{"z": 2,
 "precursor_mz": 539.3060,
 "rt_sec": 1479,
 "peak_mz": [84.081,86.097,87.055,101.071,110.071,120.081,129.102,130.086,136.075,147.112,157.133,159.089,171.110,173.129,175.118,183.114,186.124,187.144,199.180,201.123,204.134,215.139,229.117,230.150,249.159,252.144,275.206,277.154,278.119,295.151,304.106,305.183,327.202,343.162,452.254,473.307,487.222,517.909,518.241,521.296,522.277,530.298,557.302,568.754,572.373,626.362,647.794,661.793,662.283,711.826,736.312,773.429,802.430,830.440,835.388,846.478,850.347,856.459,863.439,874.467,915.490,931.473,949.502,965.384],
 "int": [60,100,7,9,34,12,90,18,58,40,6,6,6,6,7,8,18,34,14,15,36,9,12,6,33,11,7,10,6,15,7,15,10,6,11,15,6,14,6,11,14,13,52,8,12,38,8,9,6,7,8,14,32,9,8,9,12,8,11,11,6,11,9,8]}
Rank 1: ILRQDFTGK
Match probability: 0.99
Mods: none | Calculated mass: 1076.5978 Da | Precursor mass error: -0.4 ppm | Intensity explained: 45% | Cleavages seen: 4 of 8
Fragment assignments: 86.097 imm L/I; 129.102 y1-H2O+; 84.081 imm K-NH3; 147.112 y1+; 626.362 b5+; 204.134 y2+; 130.086 y1-NH3+; 186.124 y2-H2O+; 305.183 y3+; 199.180 a2+; 773.429 b6+; 530.298 parent-H2O++; 120.081 imm F; 452.254 y4+; 101.071 imm Q; 856.459 b7-H2O+

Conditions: Organism: Maribacter sp. MAR_2009_72. Sample conditions: strain: MAR_2009_72 (DSM 29384); material: cells; medium: HaHa_100V with 0.3 g/L casamino acids; treatment: galactose; dose: 2 g/L; time: harvest at OD600 0.25. Proteolysis was carried out with trypsin. The mass spectrometer used was Q Exactive HF, with HCD as the fragmentation method.